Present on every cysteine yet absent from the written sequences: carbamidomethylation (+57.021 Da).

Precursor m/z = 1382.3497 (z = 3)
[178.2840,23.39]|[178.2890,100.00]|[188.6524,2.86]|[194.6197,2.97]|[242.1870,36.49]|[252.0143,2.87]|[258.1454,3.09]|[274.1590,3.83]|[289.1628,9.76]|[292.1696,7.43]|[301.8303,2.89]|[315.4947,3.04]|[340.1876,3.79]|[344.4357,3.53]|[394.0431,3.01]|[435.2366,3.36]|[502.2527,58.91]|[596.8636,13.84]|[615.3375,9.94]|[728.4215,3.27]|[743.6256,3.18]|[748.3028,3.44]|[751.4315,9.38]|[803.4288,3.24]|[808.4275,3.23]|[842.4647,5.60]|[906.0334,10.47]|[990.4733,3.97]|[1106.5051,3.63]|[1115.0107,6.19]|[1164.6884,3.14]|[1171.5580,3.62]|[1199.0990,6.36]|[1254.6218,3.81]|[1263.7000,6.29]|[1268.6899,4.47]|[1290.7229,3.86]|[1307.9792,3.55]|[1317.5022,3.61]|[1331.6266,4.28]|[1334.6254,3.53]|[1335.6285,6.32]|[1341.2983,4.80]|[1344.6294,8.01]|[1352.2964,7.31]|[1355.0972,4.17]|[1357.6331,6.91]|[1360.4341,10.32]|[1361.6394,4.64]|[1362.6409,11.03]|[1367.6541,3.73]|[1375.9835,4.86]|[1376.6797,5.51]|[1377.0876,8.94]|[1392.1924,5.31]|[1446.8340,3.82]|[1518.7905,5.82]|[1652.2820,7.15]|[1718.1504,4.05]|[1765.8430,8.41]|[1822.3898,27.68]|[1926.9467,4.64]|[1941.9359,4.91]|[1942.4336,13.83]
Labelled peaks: {"y4": 502.25, "y5": 615.34, "y6": 728.42, "y7": 842.46, "y11": 1268.69, "y13": 1518.79, "y24^2+": 1392.19, "b8": 990.47, "b12": 1362.64, "b19^2+": 1115.01, "b20^2+": 1171.56, "b24^2+": 1357.63, "b29^2+": 1652.28, "b31^2+": 1765.84, "b32^2+": 1822.39, "y2-H2O": 258.15, "b12-H2O": 1344.63, "b19-NH3^2+": 1106.51, "prec-NH3^3+": 1376.68, "internal LPE": 340.19}
Call: AHW[Dioxidation]STVYLDGSLPDSQIYYLVDASYQQAVNLLPEEK (prob. 0.35)
Measured neutral mass: 4144.027 Da

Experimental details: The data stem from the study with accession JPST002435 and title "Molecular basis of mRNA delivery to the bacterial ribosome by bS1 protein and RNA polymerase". In terms of species, the sample is from Escherichia coli. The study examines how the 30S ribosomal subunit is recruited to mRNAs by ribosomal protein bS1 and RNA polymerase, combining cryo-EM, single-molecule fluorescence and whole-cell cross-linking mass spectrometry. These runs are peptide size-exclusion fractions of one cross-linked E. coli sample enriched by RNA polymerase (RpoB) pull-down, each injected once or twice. Recorded for this sample: fraction: peptide SEC fraction 5. Protease used: trypsin. Spectra from Orbitrap Fusion Lumos, fragmentation method HCD.